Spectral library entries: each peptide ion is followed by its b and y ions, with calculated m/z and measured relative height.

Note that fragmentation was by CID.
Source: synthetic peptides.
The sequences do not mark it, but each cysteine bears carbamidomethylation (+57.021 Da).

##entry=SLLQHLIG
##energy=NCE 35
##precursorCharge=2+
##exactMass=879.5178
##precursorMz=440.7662
189.123[37] y2
201.123[112] b2
314.207[37] b3
340.708[100] y6^2+
346.708[50] b6^2+
403.250[999] b7^2+
567.325[75] y5
579.325[12] b5
680.409[287] y6
692.409[212] b6

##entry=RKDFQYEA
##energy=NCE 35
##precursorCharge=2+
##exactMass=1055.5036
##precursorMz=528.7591
219.098[50] y2
285.203[30] b2
338.182[90] b5^2+
382.161[120] y3
400.230[190] b3
419.714[120] b6^2+
450.709[50] y7^2+
484.235[999] b7^2+
510.219[120] y4
547.299[60] b4
657.288[60] y5
675.357[360] b5
838.421[290] b6

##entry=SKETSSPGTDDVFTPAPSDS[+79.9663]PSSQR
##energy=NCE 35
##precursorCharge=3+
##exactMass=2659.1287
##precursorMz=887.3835
303.178[30] y2
310.648[30] b6^2+
371.150[70] y6^2+
390.210[30] y3
438.209[20] b9^2+
446.225[50] b4
472.179[180] y8^2+
477.242[50] y4
520.706[639] y9^2+
533.257[110] b5
553.236[40] b11^2+
556.224[410] y10^2+
574.294[440] y5
602.770[60] b12^2+
604.751[999] y11^2+
620.289[310] b6
655.275[699] y12^2+
676.304[20] b13^2+
717.341[300] b7
726.828[300] b14^2+
728.809[140] y13^2+
741.293[210] y6
774.363[20] b8
775.354[30] b15^2+
810.873[280] b16^2+
856.320[100] y7
859.399[60] b17^2+
875.411[320] b9
902.915[10] b18^2+
943.352[50] y8
943.894[20] y17^2+
960.429[100] b19^2+
972.405[60] y18^2+
990.437[30] b10
1020.931[160] y19^2+
1040.404[909] y9
1043.928[10] b20^2+
1064.447[100] y20^2+
1105.464[110] b11
1111.442[140] y10
1135.970[20] b22^2+
1204.533[150] b12
1208.494[769] y11
1223.008[20] y23^2+
1309.542[150] y12
1351.601[150] b13
1452.649[450] b14
1456.610[30] y13
1620.739[160] b16

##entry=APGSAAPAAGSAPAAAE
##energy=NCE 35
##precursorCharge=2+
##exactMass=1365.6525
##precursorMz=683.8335
219.098[81] y2
290.135[40] y3
384.188[54] b5
455.225[364] b6
458.225[756] y5
529.262[135] y6
552.278[13] b7
616.294[27] y7
623.315[121] b8
673.315[148] y8
694.352[189] b9
744.352[94] y9
751.373[27] b10
838.405[148] b11
909.442[999] b12
912.442[459] y11
983.479[54] y12
1077.532[108] b14
1148.569[297] b15
1219.607[54] b16

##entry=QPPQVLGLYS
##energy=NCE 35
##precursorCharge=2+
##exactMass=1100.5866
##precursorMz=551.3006
226.119[24] b2
269.113[547] y2
382.197[24] y3
439.219[214] y4
451.230[59] b4
651.371[59] y6
663.382[274] b6
720.404[36] b7
779.430[12] y7
833.488[999] b8
996.551[71] b9

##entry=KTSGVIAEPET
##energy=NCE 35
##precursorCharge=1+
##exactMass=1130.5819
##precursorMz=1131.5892
346.161[10] y3
473.272[30] b5
586.356[130] b6
657.393[90] b7
659.325[10] y6
758.393[60] y7
786.436[999] b8
883.488[20] b9
1003.494[20] y10
1012.531[200] b10